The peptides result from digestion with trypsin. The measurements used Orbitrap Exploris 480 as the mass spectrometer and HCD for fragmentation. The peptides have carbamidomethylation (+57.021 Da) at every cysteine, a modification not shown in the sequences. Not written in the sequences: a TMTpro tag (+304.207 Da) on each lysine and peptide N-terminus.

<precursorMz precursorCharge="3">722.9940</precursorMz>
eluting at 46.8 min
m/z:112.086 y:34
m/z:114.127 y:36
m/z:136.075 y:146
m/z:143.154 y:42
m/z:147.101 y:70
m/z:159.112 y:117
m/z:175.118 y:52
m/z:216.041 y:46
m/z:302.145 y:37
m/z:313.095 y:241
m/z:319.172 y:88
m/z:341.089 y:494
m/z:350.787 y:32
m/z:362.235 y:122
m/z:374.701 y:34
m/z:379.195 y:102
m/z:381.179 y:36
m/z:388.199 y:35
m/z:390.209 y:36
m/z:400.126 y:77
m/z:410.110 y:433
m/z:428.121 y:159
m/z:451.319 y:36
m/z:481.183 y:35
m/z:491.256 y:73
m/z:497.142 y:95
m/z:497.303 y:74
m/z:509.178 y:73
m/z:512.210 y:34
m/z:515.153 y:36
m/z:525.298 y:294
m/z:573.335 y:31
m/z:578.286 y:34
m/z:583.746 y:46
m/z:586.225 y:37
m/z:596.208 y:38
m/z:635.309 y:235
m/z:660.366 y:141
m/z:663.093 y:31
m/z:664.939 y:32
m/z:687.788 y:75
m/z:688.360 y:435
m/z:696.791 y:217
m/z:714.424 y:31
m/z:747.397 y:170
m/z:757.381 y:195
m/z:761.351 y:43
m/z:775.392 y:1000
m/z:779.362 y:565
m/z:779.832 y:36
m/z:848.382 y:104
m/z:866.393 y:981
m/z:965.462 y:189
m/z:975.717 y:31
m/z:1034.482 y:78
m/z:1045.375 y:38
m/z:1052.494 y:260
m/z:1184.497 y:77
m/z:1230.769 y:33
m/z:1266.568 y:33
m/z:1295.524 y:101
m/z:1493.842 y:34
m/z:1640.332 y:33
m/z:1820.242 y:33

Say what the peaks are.
775.392 b4
866.393 y10
779.362 y9
341.089 internal-PY[Phospho]
688.360 b3
410.110 internal-SPY[Phospho]-H2O
525.298 b2
1052.494 y12
313.095 internal-PY[Phospho]-CO
635.309 y7
696.791 y14++
757.381 b4-H2O
965.462 y11
747.397 a4
428.121 internal-SPY[Phospho]
136.075 immonium Y
660.366 a3
362.235 b1
848.382 y10-H2O
1295.524 y13
319.172 y3
1034.482 y12-H2O
1184.497 b7-H2O
687.788 y14-H2O++
497.303 a2
491.256 y5
175.118 y1
216.041 immonium Y(ph)
761.351 y9-H2O
302.145 y3-NH3
390.209 y4
381.179 y9-H2O++
515.153 internal-SPY[Phospho]S
578.286 y6
112.086 immonium R-NH3

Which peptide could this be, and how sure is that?
GYYSPY[Phospho]SVSGSGSTAGSR
Chance of being right: 99%
Other contenders: none in contention

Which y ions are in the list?
y1, y3, y4, y5, y6, y7, y9, y10, y11, y12, y13 and y14.